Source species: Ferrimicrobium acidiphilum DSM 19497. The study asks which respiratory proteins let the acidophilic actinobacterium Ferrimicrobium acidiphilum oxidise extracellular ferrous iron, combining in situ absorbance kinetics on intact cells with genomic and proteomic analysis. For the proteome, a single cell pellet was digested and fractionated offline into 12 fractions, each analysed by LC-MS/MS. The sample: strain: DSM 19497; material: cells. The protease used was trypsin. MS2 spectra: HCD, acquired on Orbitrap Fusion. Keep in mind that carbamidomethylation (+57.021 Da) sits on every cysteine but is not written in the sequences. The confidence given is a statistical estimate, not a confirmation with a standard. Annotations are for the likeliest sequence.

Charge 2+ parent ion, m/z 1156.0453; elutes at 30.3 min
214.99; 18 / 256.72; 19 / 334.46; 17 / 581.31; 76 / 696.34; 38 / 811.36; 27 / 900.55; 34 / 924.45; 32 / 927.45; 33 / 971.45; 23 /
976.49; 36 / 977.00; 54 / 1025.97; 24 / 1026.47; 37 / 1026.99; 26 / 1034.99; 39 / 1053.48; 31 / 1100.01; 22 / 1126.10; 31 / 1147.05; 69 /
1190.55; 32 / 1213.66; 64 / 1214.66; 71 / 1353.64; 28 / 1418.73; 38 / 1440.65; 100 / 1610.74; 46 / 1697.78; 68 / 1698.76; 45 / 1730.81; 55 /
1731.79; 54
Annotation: 581.31 -> y5; 696.34 -> y6 +D; 811.36 -> y7 +D; 924.45 -> y8 +I; 1053.48 -> y9 +E; 1190.55 -> y10 +H; 1440.65 -> y12 +SY; 1610.74 -> y14 +GI; 1697.78 -> y15 +S; 927.45 -> y17(2+) +GV; 1034.99 -> y19(2+) +QS; 1730.81 -> b16; 1025.97 -> y19-H2O(2+); 1026.47 -> y19-NH3(2+); 1147.05 -> parent-H2O(2+)
Potential peptides:
- LEQSGVSGISYHEIDDYGSVR	99%
Intensity explained: 55%
Bonds covered: 11 of 20
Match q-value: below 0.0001
From protein: Ribonuclease J 1 (rnjA, A0A0D8FVU2)
Species: Ferrimicrobium acidiphilum
Residues whose order the peaks leave open: L1-E2, Q3-S4, G5-V6, G8-I9, S10-Y11, Y17-R21